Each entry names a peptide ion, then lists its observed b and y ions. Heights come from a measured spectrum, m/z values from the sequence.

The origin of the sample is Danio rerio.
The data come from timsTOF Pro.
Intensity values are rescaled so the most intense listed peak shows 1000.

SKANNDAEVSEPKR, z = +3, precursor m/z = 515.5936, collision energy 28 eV
216.134 31 = b2 / 287.171 253 = b3 / 303.214 197 = y2 / 308.674 173 = y5 2+ / 315.646 225 = b6 2+ / 358.208 273 = y6 2+ /
400.267 862 = y3 / 401.214 315 = b4 / 422.730 260 = y7 2+ / 458.248 145 = y8 2+ / 515.257 121 = b5 / 515.762 69 = y9 2+ /
529.309 346 = y4 / 572.783 277 = y10 2+ / 616.341 1000 = y5 / 621.784 159 = b12 2+ / 629.805 183 = y11 2+ / 630.284 336 = b6 /
665.323 242 = y12 2+ / 701.321 356 = b7 / 715.410 526 = y6 / 729.371 83 = y13 2+ / 830.364 346 = b8 / 844.452 298 = y7 /
915.489 163 = y8 / 929.432 90 = b9 / 1030.516 104 = y9 / 1144.559 121 = y10 / 1145.507 66 = b11

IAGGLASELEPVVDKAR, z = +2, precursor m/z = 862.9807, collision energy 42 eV
242.150 104 = b3 / 246.156 160 = y2 / 299.171 285 = b4 / 374.251 146 = y3 / 412.255 594 = b5 / 483.293 424 = b6 /
489.278 358 = y4 / 570.325 253 = b7 / 588.346 431 = y5 / 687.415 160 = y6 / 699.367 503 = b8 / 784.468 1000 = y7 /
812.451 229 = b9 / 913.510 587 = y8 / 941.494 333 = b10 / 1026.594 326 = y9 / 1038.547 142 = b11 / 1137.615 361 = b12 /
1155.637 215 = y10 / 1242.669 194 = y11 / 1313.706 181 = y12

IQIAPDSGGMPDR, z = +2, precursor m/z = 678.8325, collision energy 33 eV
242.150 855 = b2 / 355.234 1000 = b3 / 387.199 340 = y3 / 426.271 619 = b4 / 518.239 660 = y4 / 575.261 402 = y5 /
632.282 485 = y6 / 719.314 474 = y7 / 725.383 567 = b7 / 834.341 784 = y8 / 931.394 608 = y9 / 1002.431 402 = y10 /
1115.515 309 = y11